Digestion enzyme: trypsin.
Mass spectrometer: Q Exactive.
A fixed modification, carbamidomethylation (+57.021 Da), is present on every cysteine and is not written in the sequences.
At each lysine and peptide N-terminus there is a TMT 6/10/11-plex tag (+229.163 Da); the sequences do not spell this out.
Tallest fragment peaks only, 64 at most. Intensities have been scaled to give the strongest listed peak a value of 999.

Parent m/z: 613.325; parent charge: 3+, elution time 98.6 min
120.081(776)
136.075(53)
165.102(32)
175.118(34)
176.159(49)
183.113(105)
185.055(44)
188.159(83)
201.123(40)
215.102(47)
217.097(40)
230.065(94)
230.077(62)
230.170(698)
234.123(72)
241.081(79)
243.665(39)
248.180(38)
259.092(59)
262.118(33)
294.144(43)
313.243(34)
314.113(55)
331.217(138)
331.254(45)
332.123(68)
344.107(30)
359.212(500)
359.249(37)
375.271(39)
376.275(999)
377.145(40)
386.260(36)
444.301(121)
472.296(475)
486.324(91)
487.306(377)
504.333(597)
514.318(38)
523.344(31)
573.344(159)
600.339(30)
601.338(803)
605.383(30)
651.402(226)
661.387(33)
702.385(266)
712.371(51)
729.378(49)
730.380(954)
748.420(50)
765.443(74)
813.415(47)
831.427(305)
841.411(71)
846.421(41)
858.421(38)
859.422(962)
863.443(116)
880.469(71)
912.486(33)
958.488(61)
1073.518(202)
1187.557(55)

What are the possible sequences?
ELEEEVN(deam)NFQK - secure, 99%

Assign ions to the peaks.
y1 = 376.275, b5 = 859.422, b4 = 730.380, b3 = 601.338, Imm-F = 120.081, tag ion = 230.170, y2 = 504.333, b1 = 359.212, b2 = 472.296, y2-17 = 487.306, a5 = 831.427, a4 = 702.385, y3 = 651.402, b7 = 1073.518, a3 = 573.344, a1 = 331.217, a2 = 444.301, y5-17 = 863.443, y2-18 = 486.324, internal-EE-18 = 241.081, y4 = 765.443, internal-NF-28 = 234.123, b5-18 = 841.411, y5 = 880.469, internal-N(deam)N = 230.077, b6 = 958.488, internal-EE = 259.092, b8 = 1187.557, b4-18 = 712.371, y4-17 = 748.420, internal-VN(deam) = 215.102, internal-N(deam)NF = 377.145, y1-17 = 359.249, internal-NF = 262.118

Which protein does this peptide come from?
Septin-11 (SEPTIN11, Q9NVA2), residues 387 to 397.

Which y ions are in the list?
y1, y2, y3, y4 and y5.

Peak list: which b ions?
b1, b2, b3, b4, b5, b6, b7 and b8.

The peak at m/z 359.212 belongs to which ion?
Ion b1 is the peak at m/z 359.212: the first residue (E), charge 1+.